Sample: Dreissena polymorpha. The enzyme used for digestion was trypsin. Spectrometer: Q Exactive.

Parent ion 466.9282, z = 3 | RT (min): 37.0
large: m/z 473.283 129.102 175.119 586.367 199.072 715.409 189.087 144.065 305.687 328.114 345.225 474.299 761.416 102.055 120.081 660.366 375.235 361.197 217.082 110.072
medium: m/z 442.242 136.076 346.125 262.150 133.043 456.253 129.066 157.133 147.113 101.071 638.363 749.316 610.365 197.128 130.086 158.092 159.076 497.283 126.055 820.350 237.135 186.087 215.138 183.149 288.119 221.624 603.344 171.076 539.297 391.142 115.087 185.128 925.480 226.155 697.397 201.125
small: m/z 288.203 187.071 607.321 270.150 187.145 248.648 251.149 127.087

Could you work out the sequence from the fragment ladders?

The precursor sits at m/z 466.9282 with charge 3+, so the neutral mass is 1397.763 Da.

y ladder, read from the C-terminal end, beginning with water plus a proton (19.018):
y1 175.119: +156.101 = R
y2 262.150: +87.031 = S
y3 375.235: +113.085 = L/I
y4 474.299: +99.064 = V
y5 603.344: +129.045 = E
y6 660.366: +57.022 = G
y7 761.416: +101.050 = T
Difference between MH+ and the last y ion: 637.35 = unidentified residues

b series read N-terminus first; origin at a proton (1.007):
b ion 442.242: +441.235 = unidentified residues
b ion 539.297: +97.055 = P
b ion 638.363: +99.066 = V
b ion 925.480: +287.117 = a gap that could be T + W

From these steps alone: [441.235 Da]PVTGEVLSR. L stands for leucine or isoleucine, which have the same mass.

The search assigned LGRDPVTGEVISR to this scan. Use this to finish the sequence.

441.235 Da is LGRD, whose residues add up to 441.234.
The whole peptide comes to 1397.763 Da, against 1397.763 measured.

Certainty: firm
Matched peaks: Imm-E 102.055 | y1-17 158.092 | y1 175.119 | b4^2 221.624 | y2 262.150 | b5^2 270.150 | TGE internal 288.119 | b7-18^2 361.197 | y3 375.235 | b4 442.242 | y4 474.299 | b5 539.297 | y5 603.344 | a6 610.365 | b6 638.363 | y6 660.366 | y7 761.416 | b9 925.480
Looks chimeric with: DTEIQGLR, charge 2, m/z 466.25; its peaks: b2 217.082 | y2 288.203 | y3 345.225 | b3 346.125 | y4 473.283 | y5 586.367 | y6 715.409